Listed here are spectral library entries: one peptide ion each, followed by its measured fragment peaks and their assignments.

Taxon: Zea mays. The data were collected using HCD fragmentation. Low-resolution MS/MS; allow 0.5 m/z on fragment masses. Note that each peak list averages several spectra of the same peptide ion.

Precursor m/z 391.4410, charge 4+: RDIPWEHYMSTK
129.40 20
130.15 16
133.38 5
135.99 15 immonium Y
147.11 15 y1
149.02 34
156.17 4
159.12 17 immonium W
170.05 7
175.24 4
179.17 5
183.14 32
184.16 15
186.19 4
187.22 7
195.15 5
200.21 8
211.18 6
212.15 6
213.14 16
216.16 6
219.10 5
221.22 7
230.24 4 y2-H2O
248.24 5 y2
249.15 14
255.11 9 b2-NH3
256.17 9 y6+++
267.15 14
271.37 6
272.20 100 b2
273.18 14
284.21 8
285.35 6
289.19 33
295.18 4
301.20 8
325.24 13
326.29 7
335.24 11 y3
357.25 17 a3
360.32 5
383.80 8 y6++
385.30 34 b3
386.28 5 b3 iso1
397.35 4
412.24 7
413.24 5
414.22 7
425.35 5
430.31 11
436.21 5
439.28 5
453.26 6
466.26 11 y4
532.70 6
550.39 5
570.46 9
571.42 27
629.38 12 y5
630.35 5 y5 iso1
713.36 5
766.48 7 y6
895.48 4 y7
Estimated probability: 99%

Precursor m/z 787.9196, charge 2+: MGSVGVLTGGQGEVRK
129.32 19
135.98 8
175.14 13
183.22 10
189.09 13 b2
211.20 18
244.21 9
256.24 9
258.13 20 b3-H2O
276.17 14 b3
324.32 9
329.22 10
347.19 11 a4
356.30 11
357.26 17 b4-H2O
382.23 11
386.33 7
401.35 9
402.35 13 y3
411.29 9
414.26 10 b5-H2O
418.80 7
432.36 8 b5
485.29 12
486.50 10
513.42 20 y4-H2O or b6-H2O
522.67 15
531.39 10 y4 or b6
539.59 8
559.33 11
588.51 9 y5
598.45 8
600.66 13
617.46 8
626.59 8
650.55 14 y13++
671.58 7
673.51 10
680.43 22
694.00 12 y14++
702.47 8
722.73 12 y15++
756.29 8
770.37 9
773.50 16 y7
779.25 15 parent-H2O++
803.63 7
813.61 8
830.57 59 y8
831.65 15 y8 iso1
916.51 8
931.54 84 y9
932.57 33 y9 iso1
935.45 8
972.49 16
1027.62 9 y10-NH3 or b12-NH3
1036.50 25
1044.61 100 y10
1045.69 35 y10 iso1
1143.74 20 y11
1144.70 9 y11 iso1
1149.58 14
1200.74 50 y12
1201.82 24 y12 iso1
Estimated probability: 99%